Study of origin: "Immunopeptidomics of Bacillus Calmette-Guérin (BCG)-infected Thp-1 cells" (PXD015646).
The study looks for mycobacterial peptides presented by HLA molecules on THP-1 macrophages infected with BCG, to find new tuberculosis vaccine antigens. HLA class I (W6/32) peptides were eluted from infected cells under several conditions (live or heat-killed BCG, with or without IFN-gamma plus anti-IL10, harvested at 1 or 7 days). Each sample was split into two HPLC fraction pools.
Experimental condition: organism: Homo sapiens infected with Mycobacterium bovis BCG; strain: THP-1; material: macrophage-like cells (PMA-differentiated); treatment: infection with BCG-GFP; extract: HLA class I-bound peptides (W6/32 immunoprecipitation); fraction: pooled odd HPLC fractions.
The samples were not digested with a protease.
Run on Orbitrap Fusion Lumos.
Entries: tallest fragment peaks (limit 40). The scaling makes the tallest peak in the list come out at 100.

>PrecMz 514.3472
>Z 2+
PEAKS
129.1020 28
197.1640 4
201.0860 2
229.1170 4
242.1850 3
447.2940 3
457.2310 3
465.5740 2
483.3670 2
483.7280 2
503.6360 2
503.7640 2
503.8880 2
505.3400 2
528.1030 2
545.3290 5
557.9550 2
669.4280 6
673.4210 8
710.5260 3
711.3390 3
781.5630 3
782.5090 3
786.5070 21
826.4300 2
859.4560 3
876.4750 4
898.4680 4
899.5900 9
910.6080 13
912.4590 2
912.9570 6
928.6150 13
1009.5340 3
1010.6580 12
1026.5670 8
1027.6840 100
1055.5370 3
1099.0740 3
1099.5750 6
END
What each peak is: 229.1170 = y2-18 | 242.1850 = b2 | 447.2940 = b8-17^2 | 483.3670 = b4 | 505.3400 = p-18^2 | 545.3290 = y5 | 673.4210 = y6 | 710.5260 = b6 | 781.5630 = b7 | 786.5070 = y7 | 899.5900 = y8 | 910.6080 = b8 | 1027.6840 = p
Shortlist: {"KIIKKVAEV": "99%"}
Error: -0.3 ppm; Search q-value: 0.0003; Residues whose order the peaks leave open: K5-V6